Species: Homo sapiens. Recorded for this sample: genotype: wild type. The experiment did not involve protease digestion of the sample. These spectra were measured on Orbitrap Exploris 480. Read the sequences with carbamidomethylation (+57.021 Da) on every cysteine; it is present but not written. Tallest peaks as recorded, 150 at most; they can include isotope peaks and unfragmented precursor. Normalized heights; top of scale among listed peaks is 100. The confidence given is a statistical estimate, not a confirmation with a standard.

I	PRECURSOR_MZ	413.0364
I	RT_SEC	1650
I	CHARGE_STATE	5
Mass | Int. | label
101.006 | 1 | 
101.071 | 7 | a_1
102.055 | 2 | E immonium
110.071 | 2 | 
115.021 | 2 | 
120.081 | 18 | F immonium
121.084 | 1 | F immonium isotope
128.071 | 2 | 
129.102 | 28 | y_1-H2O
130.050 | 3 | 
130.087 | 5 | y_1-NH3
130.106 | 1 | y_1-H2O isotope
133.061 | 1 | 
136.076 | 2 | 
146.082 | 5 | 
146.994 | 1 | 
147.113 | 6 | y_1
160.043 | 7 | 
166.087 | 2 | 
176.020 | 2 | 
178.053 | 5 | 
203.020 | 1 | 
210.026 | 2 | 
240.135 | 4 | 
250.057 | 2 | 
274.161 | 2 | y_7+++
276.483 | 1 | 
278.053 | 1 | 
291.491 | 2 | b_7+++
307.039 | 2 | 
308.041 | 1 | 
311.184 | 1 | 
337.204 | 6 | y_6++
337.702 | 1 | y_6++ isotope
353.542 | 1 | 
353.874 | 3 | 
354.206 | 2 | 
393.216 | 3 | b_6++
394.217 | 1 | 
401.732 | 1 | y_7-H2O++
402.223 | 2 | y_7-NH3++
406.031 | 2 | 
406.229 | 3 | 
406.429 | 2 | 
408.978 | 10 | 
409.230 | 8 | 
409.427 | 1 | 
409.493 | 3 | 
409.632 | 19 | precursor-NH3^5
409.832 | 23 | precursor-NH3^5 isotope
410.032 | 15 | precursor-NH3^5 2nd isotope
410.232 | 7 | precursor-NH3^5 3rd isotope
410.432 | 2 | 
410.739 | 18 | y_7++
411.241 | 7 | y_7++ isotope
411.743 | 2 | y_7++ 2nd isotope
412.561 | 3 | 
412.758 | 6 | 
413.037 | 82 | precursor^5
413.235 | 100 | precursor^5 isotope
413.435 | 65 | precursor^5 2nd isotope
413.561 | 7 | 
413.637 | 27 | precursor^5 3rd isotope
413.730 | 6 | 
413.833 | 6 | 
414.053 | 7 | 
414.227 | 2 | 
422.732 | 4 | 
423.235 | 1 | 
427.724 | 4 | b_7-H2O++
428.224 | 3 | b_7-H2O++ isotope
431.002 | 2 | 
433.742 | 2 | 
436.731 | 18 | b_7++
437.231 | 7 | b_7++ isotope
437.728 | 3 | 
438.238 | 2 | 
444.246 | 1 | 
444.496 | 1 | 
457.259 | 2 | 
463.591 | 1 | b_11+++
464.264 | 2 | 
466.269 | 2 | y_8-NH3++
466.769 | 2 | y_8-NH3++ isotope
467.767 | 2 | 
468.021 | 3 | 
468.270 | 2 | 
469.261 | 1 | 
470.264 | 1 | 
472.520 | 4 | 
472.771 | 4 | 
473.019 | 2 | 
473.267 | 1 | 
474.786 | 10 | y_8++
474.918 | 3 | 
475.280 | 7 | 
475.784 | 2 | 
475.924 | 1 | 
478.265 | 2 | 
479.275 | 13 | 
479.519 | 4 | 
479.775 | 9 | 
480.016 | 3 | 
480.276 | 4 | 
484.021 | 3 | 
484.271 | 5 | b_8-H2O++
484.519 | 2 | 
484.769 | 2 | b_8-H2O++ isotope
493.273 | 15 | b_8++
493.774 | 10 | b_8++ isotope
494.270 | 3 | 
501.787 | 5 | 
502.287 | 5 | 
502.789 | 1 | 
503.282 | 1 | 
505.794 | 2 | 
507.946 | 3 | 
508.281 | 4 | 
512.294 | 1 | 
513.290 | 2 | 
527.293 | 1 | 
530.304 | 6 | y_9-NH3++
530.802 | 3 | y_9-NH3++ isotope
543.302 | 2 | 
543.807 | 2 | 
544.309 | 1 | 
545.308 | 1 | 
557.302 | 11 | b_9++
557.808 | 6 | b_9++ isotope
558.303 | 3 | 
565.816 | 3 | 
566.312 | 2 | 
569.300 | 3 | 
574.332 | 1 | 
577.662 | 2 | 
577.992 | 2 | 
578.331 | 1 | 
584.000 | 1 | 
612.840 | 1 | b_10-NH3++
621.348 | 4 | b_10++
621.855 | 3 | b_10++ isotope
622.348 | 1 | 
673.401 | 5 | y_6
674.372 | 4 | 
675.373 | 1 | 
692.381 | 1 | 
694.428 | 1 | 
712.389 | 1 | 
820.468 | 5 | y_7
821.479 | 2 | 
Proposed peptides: {"QRLRCASIQKFGERALK": "very high, 99%"}
PTMs: only the fixed ones | Error: +1.5 ppm | Bond coverage: 7 of 16 | Organism: Bos taurus | Precursor neutral mass: 2060.146 Da